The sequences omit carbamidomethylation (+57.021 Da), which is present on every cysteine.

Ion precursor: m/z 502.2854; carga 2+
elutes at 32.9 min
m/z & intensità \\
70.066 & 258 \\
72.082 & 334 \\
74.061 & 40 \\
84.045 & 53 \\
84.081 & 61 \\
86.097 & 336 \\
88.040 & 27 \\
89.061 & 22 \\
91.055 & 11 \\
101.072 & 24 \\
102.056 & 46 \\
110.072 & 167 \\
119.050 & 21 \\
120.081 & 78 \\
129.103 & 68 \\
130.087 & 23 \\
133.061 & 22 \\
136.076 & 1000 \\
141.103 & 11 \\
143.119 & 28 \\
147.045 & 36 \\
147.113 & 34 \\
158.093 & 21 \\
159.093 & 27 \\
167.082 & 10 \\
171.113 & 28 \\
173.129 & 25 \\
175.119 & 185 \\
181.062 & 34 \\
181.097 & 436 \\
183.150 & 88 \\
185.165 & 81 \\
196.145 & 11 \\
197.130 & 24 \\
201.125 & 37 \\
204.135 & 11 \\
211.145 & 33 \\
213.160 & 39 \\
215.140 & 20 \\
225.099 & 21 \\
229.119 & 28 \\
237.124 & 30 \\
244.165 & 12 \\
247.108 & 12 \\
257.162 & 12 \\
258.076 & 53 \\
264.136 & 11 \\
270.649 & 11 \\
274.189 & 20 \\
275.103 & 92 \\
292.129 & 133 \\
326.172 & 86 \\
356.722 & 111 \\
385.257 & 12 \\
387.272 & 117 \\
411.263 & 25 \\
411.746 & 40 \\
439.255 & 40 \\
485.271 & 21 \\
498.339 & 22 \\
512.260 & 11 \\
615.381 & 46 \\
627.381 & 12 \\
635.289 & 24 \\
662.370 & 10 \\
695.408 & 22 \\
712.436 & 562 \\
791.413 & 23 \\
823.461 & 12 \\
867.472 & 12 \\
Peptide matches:
- YQPIDLVR 95%
Mods: none | Error: +6.4 ppm | Explained intensity: 71% | Bond coverage: 5 of 7 | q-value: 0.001 | Precursor neutral mass: 1002.556 Da | Stretches of unproven order: Y1-Q2, I4-D5
Labelled peaks: 70.066 is P immonium; 72.082 is V immonium; 84.045 is Q-NH3 immonium; 86.097 is L/I immonium; 88.040 is D immonium; 101.072 is Q immonium; 136.076 is Y immonium; 158.093 is y1-NH3; 175.119 is y1; 183.150 is int. PI-CO; 185.165 is int. LV-CO; 201.125 is int. ID-CO; 211.145 is int. PI; 213.160 is int. LV; 229.119 is int. ID; 257.162 is y2-NH3; 264.136 is a2; 274.189 is y2; 275.103 is b2-NH3; 292.129 is b2; 326.172 is int. PID; 356.722 is y6(2+); 387.272 is y3; 411.746 is y7-H2O(2+); 439.255 is int. PIDL; 485.271 is y4-NH3; 615.381 is y5; 695.408 is y6-NH3; 712.436 is y6; 823.461 is y7-NH3

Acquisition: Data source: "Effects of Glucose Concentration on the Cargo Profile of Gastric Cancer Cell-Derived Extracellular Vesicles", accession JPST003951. organism=Mus musculus. Experimental condition: strain: GAN-KP gastric cancer cells; material: extracellular vesicles from conditioned medium. Protein digestion was performed with trypsin. Measurements were performed with Q Exactive as the instrument.